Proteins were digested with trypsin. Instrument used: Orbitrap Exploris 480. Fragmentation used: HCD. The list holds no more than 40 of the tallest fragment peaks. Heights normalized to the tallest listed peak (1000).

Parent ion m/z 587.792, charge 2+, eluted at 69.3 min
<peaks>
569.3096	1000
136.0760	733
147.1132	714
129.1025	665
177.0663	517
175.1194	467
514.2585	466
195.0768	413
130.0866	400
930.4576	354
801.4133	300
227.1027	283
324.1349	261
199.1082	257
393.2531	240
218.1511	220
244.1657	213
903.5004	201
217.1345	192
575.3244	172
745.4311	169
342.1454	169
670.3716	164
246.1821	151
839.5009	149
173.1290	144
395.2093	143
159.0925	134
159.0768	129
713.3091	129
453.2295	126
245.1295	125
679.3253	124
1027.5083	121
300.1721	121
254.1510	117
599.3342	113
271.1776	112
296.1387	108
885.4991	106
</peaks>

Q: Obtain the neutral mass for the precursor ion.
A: In daltons, 1173.569, from (m/z − 1.00728) × 2.

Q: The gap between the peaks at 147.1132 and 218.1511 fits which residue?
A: The step is 71.0379; alanine (A) has residue mass 71.0371 and matches it.

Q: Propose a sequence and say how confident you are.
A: FPEMAHLMAK, 99%

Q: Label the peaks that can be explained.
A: 147.1132 -> y1, 218.1511 -> y2, 599.3342 -> y5, 300.1721 -> y5^2, 670.3716 -> y6, 801.4133 -> y7, 930.4576 -> y8, 1027.5083 -> y9, 514.2585 -> y9^2, 245.1295 -> b2, 713.3091 -> b6, 129.1025 -> y1-18, 130.0866 -> y1-17, 217.1345 -> a2, 453.2295 -> internal MAHL, 679.3253 -> internal PEMAHL